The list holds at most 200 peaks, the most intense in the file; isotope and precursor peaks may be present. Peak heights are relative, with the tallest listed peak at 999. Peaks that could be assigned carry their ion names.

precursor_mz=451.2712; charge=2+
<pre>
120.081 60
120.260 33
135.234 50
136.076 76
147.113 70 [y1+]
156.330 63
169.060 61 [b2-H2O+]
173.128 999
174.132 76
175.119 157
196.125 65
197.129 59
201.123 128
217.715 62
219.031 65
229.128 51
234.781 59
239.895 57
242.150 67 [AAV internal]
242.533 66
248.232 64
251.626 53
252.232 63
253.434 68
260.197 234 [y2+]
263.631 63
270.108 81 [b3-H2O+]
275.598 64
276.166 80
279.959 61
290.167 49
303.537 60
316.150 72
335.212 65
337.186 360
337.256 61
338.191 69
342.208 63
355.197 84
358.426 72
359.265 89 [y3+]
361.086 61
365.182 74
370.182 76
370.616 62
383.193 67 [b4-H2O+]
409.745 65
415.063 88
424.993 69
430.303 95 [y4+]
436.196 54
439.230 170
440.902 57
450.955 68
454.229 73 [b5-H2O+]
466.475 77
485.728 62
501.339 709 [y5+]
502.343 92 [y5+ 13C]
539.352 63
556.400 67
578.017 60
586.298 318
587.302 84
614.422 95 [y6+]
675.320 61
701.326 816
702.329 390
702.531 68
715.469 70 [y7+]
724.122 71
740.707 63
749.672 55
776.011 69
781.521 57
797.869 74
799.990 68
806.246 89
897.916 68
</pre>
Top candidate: EGTIAAVLK [0.99]
Modifications: none
Chemical formula: C40H72N10O13
Theoretical neutral mass: 900.5280 Da
Precursor mass error: -0.2 ppm
Matched intensity: 20%
Bonds covered: 7 of 8
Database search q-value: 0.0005
Source protein: Lipoyl-binding domain-containing protein (CHLRE_03g185600v5, A0A2K3DY19)
Position in protein: 15-23
Protein's organism: Chlamydomonas reinhardtii
Order not fixed by the main ion series: E1-G2

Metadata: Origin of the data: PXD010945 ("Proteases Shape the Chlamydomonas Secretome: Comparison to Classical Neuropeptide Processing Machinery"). Source species: Chlamydomonas reinhardtii. The sample: material: soluble secretome of mating gametes; extract: SDS-PAGE gel slice, tryptic digest. Digestion of the proteins employed trypsin. Which instrument? Orbitrap Fusion.